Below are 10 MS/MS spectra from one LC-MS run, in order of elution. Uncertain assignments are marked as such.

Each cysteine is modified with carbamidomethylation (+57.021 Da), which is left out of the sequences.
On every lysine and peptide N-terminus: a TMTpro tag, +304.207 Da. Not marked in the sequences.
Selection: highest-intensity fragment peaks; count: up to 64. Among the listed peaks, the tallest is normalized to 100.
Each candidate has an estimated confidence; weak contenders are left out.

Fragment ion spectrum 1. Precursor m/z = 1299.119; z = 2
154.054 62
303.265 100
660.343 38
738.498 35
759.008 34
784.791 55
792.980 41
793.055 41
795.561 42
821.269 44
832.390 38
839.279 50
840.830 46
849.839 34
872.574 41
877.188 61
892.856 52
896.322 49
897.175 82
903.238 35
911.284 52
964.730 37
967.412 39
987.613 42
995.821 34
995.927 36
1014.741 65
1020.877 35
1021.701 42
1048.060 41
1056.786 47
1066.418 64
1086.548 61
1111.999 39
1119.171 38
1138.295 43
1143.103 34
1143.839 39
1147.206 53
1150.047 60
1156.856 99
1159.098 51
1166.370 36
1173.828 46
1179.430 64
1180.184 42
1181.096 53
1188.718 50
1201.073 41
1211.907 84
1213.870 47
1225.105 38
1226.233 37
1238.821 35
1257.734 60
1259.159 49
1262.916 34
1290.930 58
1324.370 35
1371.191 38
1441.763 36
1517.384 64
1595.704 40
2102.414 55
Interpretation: unknown

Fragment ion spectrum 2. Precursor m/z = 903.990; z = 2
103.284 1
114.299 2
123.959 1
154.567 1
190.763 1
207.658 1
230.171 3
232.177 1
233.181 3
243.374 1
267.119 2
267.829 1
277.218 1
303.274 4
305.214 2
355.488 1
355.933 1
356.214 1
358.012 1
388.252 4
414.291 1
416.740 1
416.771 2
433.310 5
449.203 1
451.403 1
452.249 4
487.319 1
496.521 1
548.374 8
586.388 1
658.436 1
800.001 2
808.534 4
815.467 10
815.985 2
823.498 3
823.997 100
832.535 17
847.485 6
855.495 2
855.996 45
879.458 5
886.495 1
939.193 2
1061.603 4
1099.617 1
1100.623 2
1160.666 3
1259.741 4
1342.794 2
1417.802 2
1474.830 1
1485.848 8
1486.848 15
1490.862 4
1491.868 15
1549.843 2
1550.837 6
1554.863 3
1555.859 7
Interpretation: not identified

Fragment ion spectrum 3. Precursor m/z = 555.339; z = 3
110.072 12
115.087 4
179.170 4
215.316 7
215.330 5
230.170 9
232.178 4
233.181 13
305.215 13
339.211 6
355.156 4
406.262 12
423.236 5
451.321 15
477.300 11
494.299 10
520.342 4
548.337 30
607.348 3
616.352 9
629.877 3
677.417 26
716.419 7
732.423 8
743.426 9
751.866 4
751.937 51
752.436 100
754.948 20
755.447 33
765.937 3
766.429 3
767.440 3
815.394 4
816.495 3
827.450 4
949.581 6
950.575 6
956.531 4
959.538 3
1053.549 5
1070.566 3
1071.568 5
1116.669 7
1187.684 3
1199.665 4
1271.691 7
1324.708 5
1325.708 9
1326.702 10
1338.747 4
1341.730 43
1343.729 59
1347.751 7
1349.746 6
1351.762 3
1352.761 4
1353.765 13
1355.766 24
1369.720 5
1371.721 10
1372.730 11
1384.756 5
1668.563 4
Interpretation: TAAPSVRPEK
Assignment confidence: more likely than not
Runners-up: none
What each peak is: 305.215: intact tag; 339.211: y3^2; 406.262: b1; 451.321: y1; 477.300: b2; 494.299: b7^2; 520.342: a3; 548.337: b3; 607.348: b9^2; 629.877: y9^2; 677.417: y3; 732.423: b5; 816.495: y4-NH3; 1116.669: y7

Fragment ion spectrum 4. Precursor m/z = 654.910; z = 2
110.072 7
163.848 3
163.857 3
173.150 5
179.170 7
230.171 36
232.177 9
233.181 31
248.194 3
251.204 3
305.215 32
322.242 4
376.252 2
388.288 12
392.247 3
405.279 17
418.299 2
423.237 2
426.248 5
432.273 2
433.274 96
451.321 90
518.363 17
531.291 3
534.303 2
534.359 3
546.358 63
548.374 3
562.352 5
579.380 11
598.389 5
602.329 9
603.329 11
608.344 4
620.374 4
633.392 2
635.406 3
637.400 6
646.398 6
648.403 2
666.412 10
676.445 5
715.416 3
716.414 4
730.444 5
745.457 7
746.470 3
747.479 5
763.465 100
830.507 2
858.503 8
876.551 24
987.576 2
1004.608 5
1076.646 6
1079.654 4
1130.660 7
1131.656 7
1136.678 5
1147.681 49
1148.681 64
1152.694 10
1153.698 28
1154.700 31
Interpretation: AAVSPQK
Assignment confidence: about even
Runners-up: none
What each peak is: 305.215: intact tag; 376.252: b1; 451.321: y1; 518.363: a3; 546.358: b3; 562.352: y2-NH3; 579.380: y2; 633.392: b4; 646.398: precursor-NH3^2; 730.444: b5; 745.457: y4-H2O; 763.465: y4; 830.507: a6; 858.503: b6

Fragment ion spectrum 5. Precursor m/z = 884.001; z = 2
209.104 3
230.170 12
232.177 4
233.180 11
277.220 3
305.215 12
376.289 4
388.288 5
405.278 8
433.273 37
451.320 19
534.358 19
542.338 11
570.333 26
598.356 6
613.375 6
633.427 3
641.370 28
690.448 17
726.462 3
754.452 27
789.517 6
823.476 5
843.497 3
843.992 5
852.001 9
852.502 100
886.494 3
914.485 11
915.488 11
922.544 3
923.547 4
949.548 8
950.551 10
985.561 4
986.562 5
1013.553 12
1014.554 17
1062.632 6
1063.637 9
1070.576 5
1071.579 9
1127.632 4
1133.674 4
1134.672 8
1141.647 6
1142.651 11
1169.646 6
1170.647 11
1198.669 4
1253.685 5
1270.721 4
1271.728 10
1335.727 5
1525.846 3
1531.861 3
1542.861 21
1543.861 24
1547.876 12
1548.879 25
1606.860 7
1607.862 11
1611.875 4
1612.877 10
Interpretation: QHALCVGVM(+15.99)K
Assignment confidence: almost certain
Runners-up: none
Mods: oxidation on M9
Calculated monoisotopic mass: 1765.9828 Da
Intensity explained: 46%
What each peak is: 305.215: intact tag; 405.278: a1; 433.273: b1; 451.320: y1; 534.358: y2-CH4SO; 542.338: a2; 570.333: b2; 598.356: y2; 613.375: a3; 633.427: y3-CH4SO; 641.370: b3; 690.448: y4-CH4SO; 726.462: a4; 754.452: b4; 789.517: y5-CH4SO; 852.001: precursor-CH4SO^2; 886.494: a5; 914.485: b5; 915.488: b5 M+1; 949.548: y6-CH4SO; 950.551: y6-CH4SO M+1; 985.561: a6; 1013.553: b6; 1062.632: y7-CH4SO; 1070.576: b7; 1133.674: y8-CH4SO; 1141.647: a8; 1169.646: b8; 1270.721: y9-CH4SO

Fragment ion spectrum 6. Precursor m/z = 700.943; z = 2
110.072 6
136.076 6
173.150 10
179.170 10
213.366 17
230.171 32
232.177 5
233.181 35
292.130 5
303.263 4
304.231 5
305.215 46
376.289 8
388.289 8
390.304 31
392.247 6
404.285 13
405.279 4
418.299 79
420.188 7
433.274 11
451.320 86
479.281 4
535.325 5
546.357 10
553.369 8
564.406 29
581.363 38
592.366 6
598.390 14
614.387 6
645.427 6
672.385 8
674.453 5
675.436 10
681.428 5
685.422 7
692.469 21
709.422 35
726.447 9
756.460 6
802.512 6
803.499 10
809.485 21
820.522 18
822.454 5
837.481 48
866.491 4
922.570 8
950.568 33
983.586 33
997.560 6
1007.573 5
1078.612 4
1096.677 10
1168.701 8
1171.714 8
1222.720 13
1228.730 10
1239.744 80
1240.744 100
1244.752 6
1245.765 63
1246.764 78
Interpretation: LYGAQIK
Assignment confidence: about even
Runners-up: none
What each peak is: 136.076: imm(Y); 292.130: internal YGA; 305.215: intact tag; 390.304: a1; 418.299: b1; 420.188: internal YGAQ; 451.320: y1; 553.369: a2; 564.406: y2; 581.363: b2; 674.453: y3-H2O; 675.436: y3-NH3; 681.428: a4; 692.469: y3; 709.422: b4; 803.499: y5-NH3; 809.485: a5; 820.522: y5; 837.481: b5; 922.570: a6; 950.568: b6; 983.586: y6

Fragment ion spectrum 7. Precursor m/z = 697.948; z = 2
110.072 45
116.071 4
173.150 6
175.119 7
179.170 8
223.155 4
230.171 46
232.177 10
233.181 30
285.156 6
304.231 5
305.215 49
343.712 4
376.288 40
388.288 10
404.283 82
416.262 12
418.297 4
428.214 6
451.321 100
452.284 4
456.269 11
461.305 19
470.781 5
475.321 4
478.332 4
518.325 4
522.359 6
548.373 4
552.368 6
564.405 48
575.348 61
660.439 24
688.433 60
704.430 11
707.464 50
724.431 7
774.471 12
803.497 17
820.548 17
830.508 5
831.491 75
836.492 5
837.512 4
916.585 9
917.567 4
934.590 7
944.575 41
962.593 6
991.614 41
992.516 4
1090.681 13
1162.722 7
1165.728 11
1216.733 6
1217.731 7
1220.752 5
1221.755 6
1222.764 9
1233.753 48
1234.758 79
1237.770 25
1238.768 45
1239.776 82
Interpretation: no confident match

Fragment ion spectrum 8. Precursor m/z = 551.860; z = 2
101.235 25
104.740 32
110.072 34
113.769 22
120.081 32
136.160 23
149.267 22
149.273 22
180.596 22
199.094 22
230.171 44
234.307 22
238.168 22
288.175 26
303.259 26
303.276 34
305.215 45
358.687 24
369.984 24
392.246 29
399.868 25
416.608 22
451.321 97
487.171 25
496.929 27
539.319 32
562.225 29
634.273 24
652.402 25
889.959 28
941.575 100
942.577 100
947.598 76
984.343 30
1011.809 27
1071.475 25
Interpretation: not identified

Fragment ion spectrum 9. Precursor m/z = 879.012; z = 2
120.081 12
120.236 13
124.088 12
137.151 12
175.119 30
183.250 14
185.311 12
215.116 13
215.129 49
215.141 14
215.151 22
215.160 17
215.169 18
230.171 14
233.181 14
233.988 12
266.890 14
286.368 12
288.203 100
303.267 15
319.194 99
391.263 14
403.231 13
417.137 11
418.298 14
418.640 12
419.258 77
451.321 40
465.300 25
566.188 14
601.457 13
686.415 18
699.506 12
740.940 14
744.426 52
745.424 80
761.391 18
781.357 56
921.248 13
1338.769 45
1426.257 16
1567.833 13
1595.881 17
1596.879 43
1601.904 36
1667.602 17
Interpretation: unassigned

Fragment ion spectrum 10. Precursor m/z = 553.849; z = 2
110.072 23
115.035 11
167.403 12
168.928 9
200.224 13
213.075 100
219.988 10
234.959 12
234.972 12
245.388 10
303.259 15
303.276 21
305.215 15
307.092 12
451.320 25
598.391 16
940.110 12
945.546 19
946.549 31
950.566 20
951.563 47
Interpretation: no confident match

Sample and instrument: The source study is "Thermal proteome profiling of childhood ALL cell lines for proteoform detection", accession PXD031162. Sample from Homo sapiens. Cells heated 3 min at 8 temperatures (41–63 °C), freeze-thaw lysis, soluble fraction digested with Lys-C/trypsin, TMTpro 16-plex labeled (two cell lines per set), HiRIEF fractionation (pI 3-10), nanoLC C18 on Q Exactive HF, DDA top5 HCD. Recorded for this sample: material: cells; health: childhood B cell precursor acute lymphoblastic leukemia; extract: soluble protein after heat treatment; fraction: 57. The digesting enzyme was trypsin. Which instrument and fragmentation? Q Exactive HF and HCD.